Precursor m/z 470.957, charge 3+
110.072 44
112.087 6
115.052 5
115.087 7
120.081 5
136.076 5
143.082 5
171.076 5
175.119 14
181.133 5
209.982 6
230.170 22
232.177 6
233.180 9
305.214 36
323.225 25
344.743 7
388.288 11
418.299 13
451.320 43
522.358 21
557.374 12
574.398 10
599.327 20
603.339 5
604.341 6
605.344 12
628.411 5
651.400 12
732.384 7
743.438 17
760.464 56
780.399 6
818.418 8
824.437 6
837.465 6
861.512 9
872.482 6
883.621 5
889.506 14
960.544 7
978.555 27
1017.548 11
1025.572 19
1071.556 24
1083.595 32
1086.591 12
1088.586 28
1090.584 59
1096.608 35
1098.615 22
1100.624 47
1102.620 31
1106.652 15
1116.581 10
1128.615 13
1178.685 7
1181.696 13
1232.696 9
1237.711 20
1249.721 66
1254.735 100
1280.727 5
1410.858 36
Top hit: (tmtpro)-LRADEAK(tmtpro) (99%)
Modified residues: a TMTpro tag on the N-terminus and a TMTpro tag on K7
Calculated monoisotopic mass: 1409.8488 Da
Matched intensity: 28%
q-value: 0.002
Protein's organism: Homo sapiens
Precursor neutral mass: 1409.849 Da
Fragment matches: 760.46: b4, 451.32: y1, 305.21: cleaved tag, 1410.86: prec, 323.23: b3++, 522.36: y2, 743.44: b4-NH3, 889.51: b5, 418.30: b1, 557.37: b2-NH3, 651.40: y3, 574.40: b2, 861.51: a5, 960.54: b6, 112.09: imm(R-NH3), 837.47: y5, 872.48: b5-NH3, 628.41: b3-NH3

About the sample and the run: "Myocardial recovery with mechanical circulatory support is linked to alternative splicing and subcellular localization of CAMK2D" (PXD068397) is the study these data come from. The specimen is from Homo sapiens. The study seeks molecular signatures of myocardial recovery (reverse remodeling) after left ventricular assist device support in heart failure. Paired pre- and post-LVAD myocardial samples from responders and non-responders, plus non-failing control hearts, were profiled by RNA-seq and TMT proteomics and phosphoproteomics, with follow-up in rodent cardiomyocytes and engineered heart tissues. Heart tissue reduced/alkylated (TCEP, chloroacetamide), SP3 Lys-C/trypsin digestion, TiO2 then Fe-NTA phosphopeptide enrichment, TMTpro labelling, high-pH reversed-phase fractionation into 12 fractions, nanoLC C18 on Q Exactive HF-X, DDA top15 HCD. Digestion was done with trypsin. Spectra from Q Exactive HF-X. Multiply charged fragments may be listed at their singly charged m/z, since the data were charge-deconvoluted.